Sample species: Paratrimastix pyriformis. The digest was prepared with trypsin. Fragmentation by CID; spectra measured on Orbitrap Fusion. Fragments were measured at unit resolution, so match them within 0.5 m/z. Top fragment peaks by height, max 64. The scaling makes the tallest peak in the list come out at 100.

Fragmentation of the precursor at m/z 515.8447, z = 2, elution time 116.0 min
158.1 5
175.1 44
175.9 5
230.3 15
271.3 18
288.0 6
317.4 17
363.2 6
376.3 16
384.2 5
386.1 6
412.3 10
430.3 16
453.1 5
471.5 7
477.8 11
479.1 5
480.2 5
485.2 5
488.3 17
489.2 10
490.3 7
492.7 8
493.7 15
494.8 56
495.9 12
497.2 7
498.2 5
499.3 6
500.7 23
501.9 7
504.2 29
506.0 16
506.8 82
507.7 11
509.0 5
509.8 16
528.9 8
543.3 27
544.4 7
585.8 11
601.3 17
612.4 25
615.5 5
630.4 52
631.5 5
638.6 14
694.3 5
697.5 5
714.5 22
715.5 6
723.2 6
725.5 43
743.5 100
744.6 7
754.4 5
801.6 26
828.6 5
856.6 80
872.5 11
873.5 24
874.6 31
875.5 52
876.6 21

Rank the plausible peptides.
(+229.16)-SLLSILR, probability 98%

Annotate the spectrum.
m/z 158.1: y(1)-NH3
m/z 175.1: y(1)
m/z 384.2: y(3)-NH3
m/z 412.3: b(2)-H2O
m/z 430.3: b(2)
m/z 488.3: y(4)
m/z 506.8: precursor-H2O²⁺
m/z 543.3: b(3)
m/z 544.4: b(3) iso1
m/z 601.3: y(5)
m/z 612.4: b(4)-H2O
m/z 630.4: b(4)
m/z 631.5: b(4) iso1
m/z 697.5: y(6)-NH3
m/z 714.5: y(6)
m/z 725.5: b(5)-H2O
m/z 743.5: b(5)
m/z 744.6: b(5) iso1
m/z 828.6: a(6)
m/z 856.6: b(6)